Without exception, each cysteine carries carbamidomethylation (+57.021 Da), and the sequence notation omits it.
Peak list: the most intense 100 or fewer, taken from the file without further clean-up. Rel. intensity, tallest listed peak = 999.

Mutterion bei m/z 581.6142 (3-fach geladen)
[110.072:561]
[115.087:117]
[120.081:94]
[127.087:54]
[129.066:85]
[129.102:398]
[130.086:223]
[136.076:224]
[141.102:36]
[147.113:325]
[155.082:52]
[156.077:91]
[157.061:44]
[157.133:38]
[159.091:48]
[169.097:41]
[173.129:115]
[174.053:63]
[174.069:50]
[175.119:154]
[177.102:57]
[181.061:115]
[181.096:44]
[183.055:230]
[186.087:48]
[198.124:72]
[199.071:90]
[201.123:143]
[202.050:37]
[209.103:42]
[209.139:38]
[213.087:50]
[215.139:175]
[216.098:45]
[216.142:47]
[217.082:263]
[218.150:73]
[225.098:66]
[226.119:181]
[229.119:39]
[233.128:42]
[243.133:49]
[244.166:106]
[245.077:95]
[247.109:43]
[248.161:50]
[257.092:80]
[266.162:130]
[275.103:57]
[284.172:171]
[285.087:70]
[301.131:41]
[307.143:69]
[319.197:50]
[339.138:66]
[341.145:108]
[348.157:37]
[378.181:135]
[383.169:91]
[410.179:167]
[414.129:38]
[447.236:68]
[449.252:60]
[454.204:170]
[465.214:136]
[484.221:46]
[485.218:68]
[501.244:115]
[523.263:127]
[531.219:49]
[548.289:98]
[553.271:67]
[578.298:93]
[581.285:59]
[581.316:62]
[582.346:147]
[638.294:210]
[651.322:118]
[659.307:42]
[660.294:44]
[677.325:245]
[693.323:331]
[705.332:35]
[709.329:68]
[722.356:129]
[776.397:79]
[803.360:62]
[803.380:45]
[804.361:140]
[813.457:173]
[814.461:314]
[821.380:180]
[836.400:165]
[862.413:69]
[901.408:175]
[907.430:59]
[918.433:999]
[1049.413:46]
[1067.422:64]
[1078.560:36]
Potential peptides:
- NSHALQANMVETYHK 0.99
Mods: none
Calculated monoisotopic mass: 1741.8206 Da
Mass error: +0.1 ppm
Explained intensity: 31%
Source protein: Glutathione S-transferase GST omega1 (SFRICE010915.2, A0A2H1WH63)
Observed mass: 1741.821 Da
Cleavage: one end was not made by the enzyme
Ions assigned: 110.072 = immonium H | 129.102 = y1-H2O | 130.086 = y1-NH3 | 136.076 = immonium Y | 147.113 = y1 | 266.162 = y2-H2O | 284.172 = y2 | 339.138 = b3 | 410.179 = b4 | 447.236 = y3 | 484.221 = b9++ | 523.263 = b5 | 531.219 = internal ETYH | 548.289 = y4 | 651.322 = b6 | 659.307 = y5-H2O | 660.294 = y5-NH3 | 677.325 = y5 | 705.332 = b7-NH3 | 722.356 = b7 | 776.397 = y6 | 836.400 = b8 | 907.430 = y7

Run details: The study covers Spodoptera frugiperda and Trichoplusia ni. Conditions of this sample: strain: Sf21; material: cells; extract: tryptic peptides, high pH reversed-phase prefractionated; method: MaxQuant Andromeda peak list, HCD FTMS. The enzyme used for digestion was trypsin. Charge deconvolution was applied to those fragments whose charge was readable.